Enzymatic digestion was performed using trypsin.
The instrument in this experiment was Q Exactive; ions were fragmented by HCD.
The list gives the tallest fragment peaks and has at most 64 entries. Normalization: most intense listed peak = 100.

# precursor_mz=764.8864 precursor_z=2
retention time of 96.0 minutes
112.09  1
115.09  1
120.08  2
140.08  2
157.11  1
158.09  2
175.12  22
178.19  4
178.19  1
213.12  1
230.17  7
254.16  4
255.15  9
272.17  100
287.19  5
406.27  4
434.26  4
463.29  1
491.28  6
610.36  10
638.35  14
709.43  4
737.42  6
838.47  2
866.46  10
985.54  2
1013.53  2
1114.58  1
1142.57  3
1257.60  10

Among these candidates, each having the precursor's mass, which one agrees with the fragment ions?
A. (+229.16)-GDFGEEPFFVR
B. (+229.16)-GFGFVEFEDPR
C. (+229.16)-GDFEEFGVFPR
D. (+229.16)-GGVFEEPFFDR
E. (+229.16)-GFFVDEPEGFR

Answer: B

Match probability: 0.99
Peak assignments:
y1 175.12
y2 272.17
b1 287.19
b2 434.26
b3 491.28
b4 638.35
b5 737.42
b6 866.46
b7 1013.53
b8 1142.57
b9 1257.60
y1-H2O 157.11
y1-NH3 158.09
y2-H2O 254.16
y2-NH3 255.15
a2 406.27
a3 463.29
a4 610.36
a5 709.43
a6 838.47
a7 985.54
a8 1114.58
Imm-R-NH3 112.09
Imm-F 120.08
tag ion 230.17